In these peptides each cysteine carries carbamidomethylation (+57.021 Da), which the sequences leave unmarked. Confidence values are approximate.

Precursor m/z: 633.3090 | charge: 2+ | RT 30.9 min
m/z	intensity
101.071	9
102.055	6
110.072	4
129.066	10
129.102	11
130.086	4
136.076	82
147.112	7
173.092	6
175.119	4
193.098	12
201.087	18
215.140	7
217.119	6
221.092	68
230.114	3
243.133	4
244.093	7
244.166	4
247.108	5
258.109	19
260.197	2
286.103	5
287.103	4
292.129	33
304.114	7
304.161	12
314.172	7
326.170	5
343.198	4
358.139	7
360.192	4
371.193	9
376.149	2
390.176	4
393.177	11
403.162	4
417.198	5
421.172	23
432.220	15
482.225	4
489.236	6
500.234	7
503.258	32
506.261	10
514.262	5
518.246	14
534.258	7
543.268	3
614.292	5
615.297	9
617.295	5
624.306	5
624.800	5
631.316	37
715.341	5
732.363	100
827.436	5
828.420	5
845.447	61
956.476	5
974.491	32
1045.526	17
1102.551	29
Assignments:
mz,ion
304.161,y2
432.220,y3
503.258,y4
631.316,y5
732.363,y6
845.447,y7
974.491,y8
1045.526,y9
1102.551,y10
221.092,b2
292.129,b3
421.172,b4
534.258,b5
614.292,y5-NH3
715.341,y6-NH3
827.436,y7-H2O
828.420,y7-NH3
956.476,y8-H2O
514.262,y9-H2O++
543.268,y10-NH3++
403.162,b4-H2O
617.295,b6-H2O
193.098,a2
393.177,a4
506.261,a5
624.306,precursor-H2O++
624.800,precursor-NH3++
129.066,internal-GA
173.092,internal-AE-CO
201.087,internal-AE
215.140,internal-LT
230.114,internal-TQ
243.133,internal-EL
258.109,internal-GAE
314.172,internal-AEL
343.198,internal-LTQ
371.193,internal-GAEL
101.071,Imm-Q
102.055,Imm-E
136.076,Imm-Y
Best match: YGAELTQAQRE (confident)
Intensity explained: 84%; Cleavages seen: 9 of 10; Measured neutral mass: 1264.603 Da

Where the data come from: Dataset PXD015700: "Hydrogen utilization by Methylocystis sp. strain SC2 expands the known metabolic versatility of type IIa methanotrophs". Sampled organism(s): Methylocystis hydrogenophila. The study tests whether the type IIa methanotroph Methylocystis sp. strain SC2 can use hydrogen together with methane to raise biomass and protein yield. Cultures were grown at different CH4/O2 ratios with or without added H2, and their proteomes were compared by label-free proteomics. The peptides come from proteins digested with trypsin. These spectra were measured on Q Exactive.